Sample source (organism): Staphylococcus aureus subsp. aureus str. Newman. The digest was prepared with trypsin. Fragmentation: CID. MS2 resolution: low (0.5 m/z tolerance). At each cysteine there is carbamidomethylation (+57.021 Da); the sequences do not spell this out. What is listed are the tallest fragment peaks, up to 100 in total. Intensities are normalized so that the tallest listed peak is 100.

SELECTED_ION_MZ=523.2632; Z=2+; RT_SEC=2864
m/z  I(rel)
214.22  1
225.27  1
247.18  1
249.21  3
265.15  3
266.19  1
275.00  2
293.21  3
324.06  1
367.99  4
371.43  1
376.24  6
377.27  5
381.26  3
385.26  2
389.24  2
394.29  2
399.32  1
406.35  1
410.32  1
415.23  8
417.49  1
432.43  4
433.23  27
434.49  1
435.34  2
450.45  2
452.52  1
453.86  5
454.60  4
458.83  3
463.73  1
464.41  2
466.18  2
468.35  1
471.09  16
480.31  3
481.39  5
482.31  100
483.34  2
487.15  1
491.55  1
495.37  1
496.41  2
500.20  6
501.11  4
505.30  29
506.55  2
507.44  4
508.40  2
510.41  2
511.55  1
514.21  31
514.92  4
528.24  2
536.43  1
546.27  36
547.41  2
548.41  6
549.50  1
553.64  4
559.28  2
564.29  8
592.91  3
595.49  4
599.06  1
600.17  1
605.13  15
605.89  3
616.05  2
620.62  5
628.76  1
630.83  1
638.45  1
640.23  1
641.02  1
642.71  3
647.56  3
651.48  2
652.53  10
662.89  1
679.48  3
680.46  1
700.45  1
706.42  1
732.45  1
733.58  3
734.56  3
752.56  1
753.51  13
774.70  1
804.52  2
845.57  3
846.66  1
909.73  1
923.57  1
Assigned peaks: 482.31 y4 | 595.49 y5 | 652.53 y6 | 753.51 y7 | 293.21 b2 | 564.29 b5 | 376.24 b3-H2O | 433.23 b4-H2O | 546.27 b5-H2O | 265.15 a2 | 514.21 prec-H2O²⁺ | 483.34 y4 isotope | 547.41 b5-H2O isotope
Proposed sequence: EYTGLPAER(+10) (0.99)
Modifications: a heavy SILAC label on R9; Share of listed intensity explained: 50%; Taxon: Staphylococcus aureus; Precursor neutral mass: 1044.512 Da; Order taken from the database: E1-Y2, P6-R9